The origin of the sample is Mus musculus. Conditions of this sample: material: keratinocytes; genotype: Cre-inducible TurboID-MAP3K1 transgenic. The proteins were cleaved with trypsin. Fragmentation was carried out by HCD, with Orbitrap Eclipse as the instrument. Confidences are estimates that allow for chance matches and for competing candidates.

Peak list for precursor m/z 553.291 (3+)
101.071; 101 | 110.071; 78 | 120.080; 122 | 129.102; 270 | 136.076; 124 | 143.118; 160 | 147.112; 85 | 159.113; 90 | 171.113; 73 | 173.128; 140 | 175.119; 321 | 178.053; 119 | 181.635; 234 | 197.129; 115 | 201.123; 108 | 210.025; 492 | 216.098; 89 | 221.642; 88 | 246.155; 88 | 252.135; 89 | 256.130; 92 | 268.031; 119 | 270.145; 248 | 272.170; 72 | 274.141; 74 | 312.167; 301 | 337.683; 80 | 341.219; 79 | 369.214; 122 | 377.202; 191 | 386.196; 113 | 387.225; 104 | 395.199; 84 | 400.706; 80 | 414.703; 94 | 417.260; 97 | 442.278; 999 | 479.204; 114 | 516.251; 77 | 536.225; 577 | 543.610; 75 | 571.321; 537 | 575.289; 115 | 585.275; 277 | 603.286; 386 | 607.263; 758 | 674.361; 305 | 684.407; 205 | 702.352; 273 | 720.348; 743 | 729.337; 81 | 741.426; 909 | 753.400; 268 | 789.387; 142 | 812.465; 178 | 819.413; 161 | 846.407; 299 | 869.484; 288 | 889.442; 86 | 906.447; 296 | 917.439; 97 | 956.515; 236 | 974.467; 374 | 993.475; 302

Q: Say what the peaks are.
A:
m/z 143.118: GL-CO internal
m/z 171.113: GL internal
m/z 175.119: y1+
m/z 197.129: PV internal
m/z 216.098: GGT internal
m/z 221.642: y4++
m/z 246.155: y2+
m/z 256.130: SVS-H2O internal
m/z 274.141: SVS internal
m/z 386.196: b9-H2O++
m/z 395.199: b9++
m/z 414.703: b10-H2O++
m/z 442.278: y4+
m/z 516.251: b6+
m/z 571.321: y5+
m/z 575.289: a7+
m/z 585.275: b7-H2O+
m/z 603.286: b7+
m/z 674.361: a8+
m/z 684.407: y6+
m/z 702.352: b8+
m/z 741.426: y7+
m/z 789.387: b9+
m/z 812.465: y8+
m/z 846.407: b10+
m/z 869.484: y9+
m/z 917.439: b11+
m/z 956.515: y10+
m/z 974.467: b12+

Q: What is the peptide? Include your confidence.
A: SRGGTGSVSGAGLEPVAR
Reliability: 0.99
Likely co-fragmented peptide: ISSVLAGGSC[+57.0215]R (2+), giving b2+ 201.123, b4+ 387.225, y4+ 479.204, y5+ 536.225, y6+ 607.263, y7+ 720.348, y8+ 819.413, y9+ 906.447, y10+ 993.475